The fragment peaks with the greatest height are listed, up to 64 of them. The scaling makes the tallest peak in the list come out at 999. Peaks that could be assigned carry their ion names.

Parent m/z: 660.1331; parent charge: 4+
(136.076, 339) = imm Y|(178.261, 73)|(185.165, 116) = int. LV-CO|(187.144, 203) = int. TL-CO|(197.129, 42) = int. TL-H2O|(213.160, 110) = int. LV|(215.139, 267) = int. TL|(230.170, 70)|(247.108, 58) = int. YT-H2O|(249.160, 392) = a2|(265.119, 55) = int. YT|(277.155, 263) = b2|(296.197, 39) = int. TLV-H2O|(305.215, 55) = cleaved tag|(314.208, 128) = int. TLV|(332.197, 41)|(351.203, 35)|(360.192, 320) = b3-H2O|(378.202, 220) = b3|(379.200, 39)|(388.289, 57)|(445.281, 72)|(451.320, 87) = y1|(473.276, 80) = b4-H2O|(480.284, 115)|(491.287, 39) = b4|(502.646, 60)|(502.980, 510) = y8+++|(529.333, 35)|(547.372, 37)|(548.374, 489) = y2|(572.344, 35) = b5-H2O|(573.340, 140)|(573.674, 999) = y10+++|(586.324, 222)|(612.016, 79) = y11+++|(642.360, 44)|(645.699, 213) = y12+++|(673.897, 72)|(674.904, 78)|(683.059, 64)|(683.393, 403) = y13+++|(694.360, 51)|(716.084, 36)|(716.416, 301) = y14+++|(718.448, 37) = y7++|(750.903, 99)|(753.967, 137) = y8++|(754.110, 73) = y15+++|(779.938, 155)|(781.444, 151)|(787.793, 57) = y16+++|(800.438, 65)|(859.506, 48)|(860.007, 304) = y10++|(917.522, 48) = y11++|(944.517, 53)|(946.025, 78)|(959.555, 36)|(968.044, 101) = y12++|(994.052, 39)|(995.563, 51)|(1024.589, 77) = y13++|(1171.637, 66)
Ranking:
  LYTLVLTDPDAPSRK(tmtpro)DPK(tmtpro) (99%)
Elemental formula: C107[13C]14H199N25[15N]4O35 | Error: -0.1 ppm | Intensity explained: 75% | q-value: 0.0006 | Protein's organism: Mus musculus | Precursor neutral mass: 2636.503 Da | Residues whose order the peaks leave open: L1-Y2, P9-D10, P12-D16

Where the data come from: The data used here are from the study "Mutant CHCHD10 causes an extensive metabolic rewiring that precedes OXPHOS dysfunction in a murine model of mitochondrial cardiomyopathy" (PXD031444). Taxonomy: Mus musculus. The digestion used trypsin. MS/MS on Orbitrap Fusion Lumos, fragmentation by HCD.